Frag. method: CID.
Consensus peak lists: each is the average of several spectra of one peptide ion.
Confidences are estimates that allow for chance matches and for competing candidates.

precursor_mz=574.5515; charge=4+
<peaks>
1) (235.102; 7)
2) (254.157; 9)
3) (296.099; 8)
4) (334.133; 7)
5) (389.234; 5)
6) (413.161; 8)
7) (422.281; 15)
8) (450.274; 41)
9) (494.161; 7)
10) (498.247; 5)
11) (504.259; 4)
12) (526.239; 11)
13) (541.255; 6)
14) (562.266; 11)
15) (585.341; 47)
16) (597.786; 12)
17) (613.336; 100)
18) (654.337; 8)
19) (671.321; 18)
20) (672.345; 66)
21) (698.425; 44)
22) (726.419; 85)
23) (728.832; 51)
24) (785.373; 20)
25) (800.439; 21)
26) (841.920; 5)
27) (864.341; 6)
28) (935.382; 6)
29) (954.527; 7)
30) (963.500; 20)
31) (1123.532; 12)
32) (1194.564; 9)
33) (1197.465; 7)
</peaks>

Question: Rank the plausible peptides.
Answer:
  PRPVYLIDFAC[Carbamidomethyl]YKPADELK | almost certain, 99%

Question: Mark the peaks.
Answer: y3 389.234, y4 504.259, y6 672.345, y7 800.439, y8 963.500, y9 1123.532, y9 2+ 562.266, y10 1194.564, y10 2+ 597.786, y11 2+ 671.321, y12 2+ 728.832, y13 2+ 785.373, y14 2+ 841.920, b2 254.157, b4 450.274, b5 613.336, b6 726.419, b8 954.527, y6-H2O 654.337, a4 422.281, a5 585.341, a6 698.425, internal DFA 334.133, internal PADE 413.161, internal DFAC[Carbamidomethyl] 494.161, internal PADEL 526.239

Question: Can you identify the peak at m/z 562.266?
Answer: The ion y9 2+ gives the peak at m/z 562.266; it corresponds to the last 9 residues (CYKPADELK), charge 2+.